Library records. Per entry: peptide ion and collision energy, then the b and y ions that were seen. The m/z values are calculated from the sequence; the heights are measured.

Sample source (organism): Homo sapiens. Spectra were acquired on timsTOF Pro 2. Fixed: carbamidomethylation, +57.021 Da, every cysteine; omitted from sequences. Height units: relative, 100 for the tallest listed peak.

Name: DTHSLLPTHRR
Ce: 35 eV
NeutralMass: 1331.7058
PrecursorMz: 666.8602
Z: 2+
mz_values: [354.141,441.173,666.379,667.341,892.548,1158.601]
intensity_values: [60,58,75,100,36,16]
label: ["b3+","b4+","y5+","b6+","y7+","b10+"]

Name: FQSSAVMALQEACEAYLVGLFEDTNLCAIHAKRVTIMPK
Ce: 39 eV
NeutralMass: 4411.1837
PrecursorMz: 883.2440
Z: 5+
mz_values: [244.166,276.134,363.166,521.235,590.853,620.304,751.344,762.929,822.381,876.492,935.466,984.530,1049.051,1122.585,1179.127,1207.638,1257.172,1263.604,1293.782,1313.714,1364.819,1495.286]
intensity_values: [16,31,68,45,100,14,64,57,25,84,31,33,15,55,25,78,32,31,11,24,25,11]
label: ["y2+","b2+","b3+","b5+","y10++","b6+","b7+","y13++","b8+","y15++","b9+","y17++","y18++","y19++","y20++","y21++","y22++","b12+","y11+","y23++","y12+","y26++"]

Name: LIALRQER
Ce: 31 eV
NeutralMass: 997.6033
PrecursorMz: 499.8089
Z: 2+
mz_values: [227.175,298.213,411.297,432.220,567.398,695.456,701.405,824.499]
intensity_values: [83,100,62,96,100,46,40,90]
label: ["b2+","b3+","b4+","y3+","b5+","b6+","y5+","b7+"]

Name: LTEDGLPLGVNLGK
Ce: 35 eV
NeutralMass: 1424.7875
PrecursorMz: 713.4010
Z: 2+
mz_values: [317.218,431.261,459.209,516.230,587.351,629.314,797.488,910.572,967.594,1082.620,1211.663]
intensity_values: [20,21,26,63,25,22,100,11,28,11,10]
label: ["y3+","y4+","b4+","b5+","y6+","b6+","y8+","y9+","y10+","y11+","y12+"]

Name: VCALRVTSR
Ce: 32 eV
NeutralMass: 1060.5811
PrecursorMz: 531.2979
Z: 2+
mz_values: [175.119,260.106,331.143,363.199,444.228,462.267,600.329,699.397,731.452,800.445,887.477]
intensity_values: [79,100,35,31,47,60,31,35,94,64,35]
label: ["y1+","b2+","b3+","y3+","b4+","y4+","b5+","b6+","y6+","b7+","b8+"]

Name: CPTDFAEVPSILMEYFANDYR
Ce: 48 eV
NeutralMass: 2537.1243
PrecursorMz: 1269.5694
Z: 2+
mz_values: [338.182,474.165,567.252,621.234,692.271,821.313,920.382,948.421,1321.588,1618.757]
intensity_values: [86,100,24,71,82,100,59,20,41,86]
label: ["y2+","b4+","y4+","b5+","b6+","b7+","b8+","y7+","y10+","y13+"]

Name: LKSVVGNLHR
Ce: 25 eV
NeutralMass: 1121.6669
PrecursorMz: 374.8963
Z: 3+
mz_values: [242.186,312.178,348.201,425.262,505.299,539.305,596.326,695.395,794.463,881.495]
intensity_values: [50,9,21,50,11,39,100,80,65,50]
label: ["b2+","y2+","y6++","y3+","y9++","y4+","y5+","y6+","y7+","y8+"]

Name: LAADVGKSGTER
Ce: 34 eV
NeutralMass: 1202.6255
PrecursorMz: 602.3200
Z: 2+
mz_values: [185.128,256.166,304.162,371.193,405.209,462.231,470.261,527.282,549.263,655.377,677.358,734.379,833.448,948.474,1019.512,1029.521,1090.549]
intensity_values: [31,18,12,51,18,9,5,12,100,19,17,58,29,20,34,9,9]
label: ["b2+","b3+","y2+","b4+","y3+","y4+","b5+","b6+","y5+","b7+","y6+","y7+","y8+","y9+","y10+","b11+","y11+"]

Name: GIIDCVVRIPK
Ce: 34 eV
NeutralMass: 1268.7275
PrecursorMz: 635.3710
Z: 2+
mz_values: [244.166,357.250,399.224,513.351,559.254,612.419,658.323,711.488,871.518,913.492,986.545,1026.576,1099.629]
intensity_values: [18,30,18,59,20,88,35,56,96,76,100,46,36]
label: ["y2+","y3+","b4+","y4+","b5+","y5+","b6+","y6+","y7+","b8+","y8+","b9+","y9+"]

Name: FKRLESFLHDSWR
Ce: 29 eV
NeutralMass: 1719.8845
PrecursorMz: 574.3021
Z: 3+
mz_values: [350.662,381.219,407.204,432.272,448.230,454.753,480.738,511.295,524.254,545.356,563.257,579.825,637.338,645.317,674.398,700.316,761.430,813.400,908.499,960.469,1021.583]
intensity_values: [27,82,57,37,69,34,46,16,39,22,100,40,20,18,19,48,8,38,12,33,50]
label: ["y5++","b6++","y6++","b3+","y3+","b7++","y7++","b8++","y8++","b4+","y4+","b9++","b10++","y10++","b5+","y5+","b6+","y6+","b7+","y7+","b8+"]